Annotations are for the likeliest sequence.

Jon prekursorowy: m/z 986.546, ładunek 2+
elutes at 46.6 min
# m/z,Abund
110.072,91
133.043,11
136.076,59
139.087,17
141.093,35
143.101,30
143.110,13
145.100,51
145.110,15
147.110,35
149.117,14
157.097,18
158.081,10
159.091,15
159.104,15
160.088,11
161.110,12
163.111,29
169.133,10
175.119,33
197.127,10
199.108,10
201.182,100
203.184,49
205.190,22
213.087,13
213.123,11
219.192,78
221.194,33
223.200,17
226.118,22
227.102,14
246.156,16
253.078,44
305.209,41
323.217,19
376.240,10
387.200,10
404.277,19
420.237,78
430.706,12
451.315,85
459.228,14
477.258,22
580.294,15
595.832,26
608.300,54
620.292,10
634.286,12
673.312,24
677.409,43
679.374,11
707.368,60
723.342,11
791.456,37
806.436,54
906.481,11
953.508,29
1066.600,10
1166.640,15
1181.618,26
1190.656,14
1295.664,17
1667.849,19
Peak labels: 451.315: y_1; 677.409: y_3; 791.456: y_4; 906.481: y_5; 1166.640: y_7; 420.237: b_1; 477.258: b_2; 608.300: b_3; 707.368: b_4; 806.436: b_5; 953.508: b_6; 1066.600: b_7; 1181.618: b_8; 1295.664: b_9; 679.374: a_4
Proposed peptide: (itraq8)-DGMVVFLDNPEK(itraq8) (strong, 90%)
Modifications: an iTRAQ 8-plex tag on the N-terminus and an iTRAQ 8-plex tag on K12; Elemental formula: C74[13C]14H142N20[15N]2O26S; Bond coverage: 10 of 11; Protein's organism: Penaeus vannamei; Measured neutral mass: 1971.077 Da

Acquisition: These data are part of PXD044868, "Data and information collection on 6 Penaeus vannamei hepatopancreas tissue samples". Sample origin: Penaeus vannamei. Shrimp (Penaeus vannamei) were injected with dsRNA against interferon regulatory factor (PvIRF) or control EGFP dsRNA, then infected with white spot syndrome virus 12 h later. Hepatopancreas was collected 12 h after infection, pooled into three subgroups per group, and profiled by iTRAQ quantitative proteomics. Sample details: material: hepatopancreas; treatment: white spot syndrome virus infection; time: 12 h post infection. The peptides come from proteins digested with trypsin. MS/MS acquired on Q Exactive HF.